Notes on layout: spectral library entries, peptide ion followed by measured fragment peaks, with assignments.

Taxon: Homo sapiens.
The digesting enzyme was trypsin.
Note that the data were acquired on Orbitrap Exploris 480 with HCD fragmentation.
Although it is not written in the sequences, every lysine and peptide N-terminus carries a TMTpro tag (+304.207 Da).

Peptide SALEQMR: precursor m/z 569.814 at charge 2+
110.071 0.684
112.087 0.162 <Imm-R-NH3>
113.071 0.078
115.087 0.131
116.071 0.184
120.069 0.045
120.081 0.211
136.071 0.034
136.076 0.239
155.081 0.053
157.108 0.060 <y1-H2O>
157.134 0.055
158.093 0.391 <y1-NH3>
167.081 0.094
173.150 0.037
174.070 0.080
175.119 1.000 <y1>
176.160 0.043
178.166 0.040
179.170 0.059
185.129 0.035
195.076 0.039
213.091 0.055
230.170 0.282
232.176 0.076
233.181 0.168
240.097 0.060
243.134 0.050
246.126 0.051
248.194 0.044
258.109 0.092
260.106 0.038
272.172 0.044
289.133 0.145 <y2-NH3>
291.669 0.042
303.178 0.041
305.215 0.410 <whole tag>
306.160 0.105 <y2>
314.170 0.033 <internal ALE>
322.240 0.062
323.225 0.220
323.668 0.065
342.081 0.053
356.175 0.033
364.251 0.038 <a1>
371.191 0.063 <internal LEQ>
387.696 0.064
388.288 0.195
391.212 0.044
392.247 0.129 <b1>
399.180 0.099
400.163 0.046
405.275 0.052
406.261 0.043
416.206 0.045 <y3-H2O>
417.189 0.080 <y3-NH3>
420.239 0.036
423.215 0.065
433.273 0.302
434.218 0.308 <y3>
435.287 0.041 <a2>
436.253 0.062
442.273 0.033
451.320 0.161
463.284 0.277 <b2>
532.339 0.033
546.232 0.047 <y4-NH3>
546.353 0.037
548.369 0.044 <a3>
563.259 0.035 <y4>
576.367 0.267 <b3>
591.304 0.066
646.382 0.046
659.315 0.049 <y5-NH3>
676.340 0.053 <y5>
680.319 0.062
705.411 0.244 <b4>
747.376 0.070 <y6>
809.385 0.037
833.467 0.099 <b5>
834.406 0.054
891.430 0.032
906.446 0.033
909.448 0.068
949.440 0.033
960.460 0.108
961.461 0.133
963.469 0.060
964.473 0.109
965.478 0.118
966.480 0.186
977.484 0.396
978.484 0.754
981.495 0.470
983.503 0.678
983.625 0.034
984.503 0.692
1008.483 0.042
1009.479 0.053
1011.492 0.039
Assignment confidence: 99%